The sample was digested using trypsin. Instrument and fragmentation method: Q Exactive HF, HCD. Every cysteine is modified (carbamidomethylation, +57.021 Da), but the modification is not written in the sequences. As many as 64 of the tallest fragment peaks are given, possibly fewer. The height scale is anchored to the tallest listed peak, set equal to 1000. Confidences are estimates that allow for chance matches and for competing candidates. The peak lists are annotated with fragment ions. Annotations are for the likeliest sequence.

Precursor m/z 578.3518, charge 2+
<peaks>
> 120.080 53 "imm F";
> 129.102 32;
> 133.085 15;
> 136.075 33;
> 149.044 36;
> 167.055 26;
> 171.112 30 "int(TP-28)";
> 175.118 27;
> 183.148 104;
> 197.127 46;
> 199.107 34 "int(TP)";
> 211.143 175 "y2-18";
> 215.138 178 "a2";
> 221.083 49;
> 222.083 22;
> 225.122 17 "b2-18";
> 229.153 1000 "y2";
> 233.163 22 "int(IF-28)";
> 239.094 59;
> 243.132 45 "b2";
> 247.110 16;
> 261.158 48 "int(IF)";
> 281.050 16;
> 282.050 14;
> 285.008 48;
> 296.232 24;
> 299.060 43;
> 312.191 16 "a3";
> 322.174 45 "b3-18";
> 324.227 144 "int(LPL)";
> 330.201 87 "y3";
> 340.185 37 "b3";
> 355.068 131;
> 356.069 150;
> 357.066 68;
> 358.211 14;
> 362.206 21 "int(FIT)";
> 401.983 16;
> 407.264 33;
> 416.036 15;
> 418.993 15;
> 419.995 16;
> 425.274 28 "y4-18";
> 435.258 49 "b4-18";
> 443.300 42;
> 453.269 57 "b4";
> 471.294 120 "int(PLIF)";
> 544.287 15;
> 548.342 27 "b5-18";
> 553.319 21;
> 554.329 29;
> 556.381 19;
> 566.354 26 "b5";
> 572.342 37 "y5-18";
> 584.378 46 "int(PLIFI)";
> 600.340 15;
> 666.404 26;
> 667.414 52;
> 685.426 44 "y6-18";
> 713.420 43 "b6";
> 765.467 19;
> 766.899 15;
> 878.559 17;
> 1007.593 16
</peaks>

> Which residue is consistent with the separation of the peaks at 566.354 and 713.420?
They sit 147.066 apart, and that matches phenylalanine (F) (residue mass 147.068).

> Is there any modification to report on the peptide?
Modifications to report: none.

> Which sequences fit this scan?
ELPLIFITPL
Reliability: 0.99
Alternatives: none

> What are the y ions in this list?
y2 and y3.

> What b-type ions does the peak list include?
b2, b3, b4, b5 and b6.